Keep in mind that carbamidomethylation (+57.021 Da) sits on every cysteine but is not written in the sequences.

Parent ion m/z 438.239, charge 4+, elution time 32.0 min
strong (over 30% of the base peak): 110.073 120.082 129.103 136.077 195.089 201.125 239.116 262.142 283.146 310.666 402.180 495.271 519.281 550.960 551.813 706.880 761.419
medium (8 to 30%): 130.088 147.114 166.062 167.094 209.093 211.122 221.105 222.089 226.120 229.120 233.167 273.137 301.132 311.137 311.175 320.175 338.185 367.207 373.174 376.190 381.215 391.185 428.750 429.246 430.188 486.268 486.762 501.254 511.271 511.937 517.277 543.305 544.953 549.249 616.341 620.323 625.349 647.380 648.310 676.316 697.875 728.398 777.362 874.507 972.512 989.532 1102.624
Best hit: VTHYFIDLNKKEN[+0.9840]K (0.99)
Mods: deamidation on N13; Theoretical neutral mass: 1748.9097 Da; Protein's organism: Homo sapiens; Precursor neutral mass: 1748.927 Da; Order taken from the database: none
Peak annotations:
147.114: y1
262.142: y2
391.185: y3
519.281: y4
647.380: y5
761.419: y6
381.215: y6^2
874.507: y7
989.532: y8
495.271: y8^2
1102.624: y9
551.813: y9^2
625.349: y10^2
706.880: y11^2
517.277: y12^3
550.960: y13^3
201.125: b2
338.185: b3
501.254: b4
129.103: y1-H2O
130.088: y1-NH3
373.174: y3-H2O
428.750: y7-H2O^2
429.246: y7-NH3^2
972.512: y8-NH3
486.268: y8-H2O^2
486.762: y8-NH3^2
543.305: y9-NH3^2
616.341: y10-H2O^2
697.875: y11-H2O^2
320.175: b3-H2O
211.122: internal-TH-CO
221.105: internal-TH-H2O
229.120: internal-ID
239.116: internal-TH
273.137: internal-HY-CO
301.132: internal-HY
376.190: internal-FID
402.180: internal-THY
549.249: internal-THYF
110.073: imm. H
120.082: imm. F
136.077: imm. Y

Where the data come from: The sample under study is from Homo sapiens. Enzyme used for proteolysis: trypsin. Acquired with HCD fragmentation.